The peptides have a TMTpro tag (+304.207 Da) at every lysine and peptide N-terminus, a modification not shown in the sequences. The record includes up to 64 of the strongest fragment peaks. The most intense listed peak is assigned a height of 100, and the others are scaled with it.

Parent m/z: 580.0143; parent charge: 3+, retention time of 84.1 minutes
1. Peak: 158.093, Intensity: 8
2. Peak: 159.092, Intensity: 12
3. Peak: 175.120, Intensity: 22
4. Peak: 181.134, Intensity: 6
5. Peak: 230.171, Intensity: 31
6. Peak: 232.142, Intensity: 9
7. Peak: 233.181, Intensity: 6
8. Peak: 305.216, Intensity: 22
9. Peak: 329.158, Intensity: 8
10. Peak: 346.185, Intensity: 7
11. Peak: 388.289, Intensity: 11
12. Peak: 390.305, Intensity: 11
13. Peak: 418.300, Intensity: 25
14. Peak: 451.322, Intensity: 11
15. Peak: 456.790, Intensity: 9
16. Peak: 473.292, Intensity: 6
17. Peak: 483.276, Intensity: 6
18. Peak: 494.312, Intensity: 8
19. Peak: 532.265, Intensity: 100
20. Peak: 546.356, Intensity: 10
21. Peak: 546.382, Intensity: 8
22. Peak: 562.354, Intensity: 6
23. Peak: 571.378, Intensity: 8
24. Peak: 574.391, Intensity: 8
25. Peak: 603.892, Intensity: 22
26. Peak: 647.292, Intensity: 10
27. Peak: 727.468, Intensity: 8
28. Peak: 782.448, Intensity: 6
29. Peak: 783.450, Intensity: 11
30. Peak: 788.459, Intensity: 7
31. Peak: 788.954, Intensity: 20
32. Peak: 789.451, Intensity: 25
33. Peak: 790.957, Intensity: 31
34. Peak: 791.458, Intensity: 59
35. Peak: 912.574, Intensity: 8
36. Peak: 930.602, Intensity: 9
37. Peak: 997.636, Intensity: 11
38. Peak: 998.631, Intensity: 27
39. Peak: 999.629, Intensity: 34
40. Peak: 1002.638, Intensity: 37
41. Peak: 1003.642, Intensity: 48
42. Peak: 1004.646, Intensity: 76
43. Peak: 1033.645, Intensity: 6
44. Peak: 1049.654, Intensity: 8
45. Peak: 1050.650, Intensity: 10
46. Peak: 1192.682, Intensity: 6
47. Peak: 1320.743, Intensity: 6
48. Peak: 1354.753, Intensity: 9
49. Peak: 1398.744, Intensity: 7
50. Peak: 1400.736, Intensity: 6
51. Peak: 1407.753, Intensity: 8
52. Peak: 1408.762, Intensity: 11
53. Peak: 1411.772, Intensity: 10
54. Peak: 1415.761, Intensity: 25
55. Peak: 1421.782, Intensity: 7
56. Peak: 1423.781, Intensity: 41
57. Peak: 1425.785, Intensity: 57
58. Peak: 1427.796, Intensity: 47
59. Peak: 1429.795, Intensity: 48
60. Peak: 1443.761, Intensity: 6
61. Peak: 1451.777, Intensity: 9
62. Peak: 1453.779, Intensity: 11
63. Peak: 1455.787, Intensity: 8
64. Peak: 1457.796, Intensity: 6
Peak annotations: 532.265 y4, 418.300 b1, 603.892 b5²⁺, 305.216 cleaved tag, 175.120 y1, 159.092 Imm-W, 390.305 a1, 647.292 y5, 546.356 b2, 232.142 y2, 329.158 y3-NH3, 158.093 y1-NH3, 546.382 b4²⁺, 346.185 y3, 1320.743 y8, 1192.682 y7
Hits: {"IQLKDWNGR": "99%"}
Mods: only the fixed ones; Calculated mass: 1737.0183 Da; Intensity explained: 25%; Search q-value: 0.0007; Order not shown by the fragments: L3-K4

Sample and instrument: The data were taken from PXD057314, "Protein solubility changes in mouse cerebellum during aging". The specimen is from Mus musculus. Conditions of this sample: run type: fraction series; material: cerebellum; fraction: 30. Digestion of the proteins employed trypsin. Instrument: Orbitrap Exploris 480, HCD.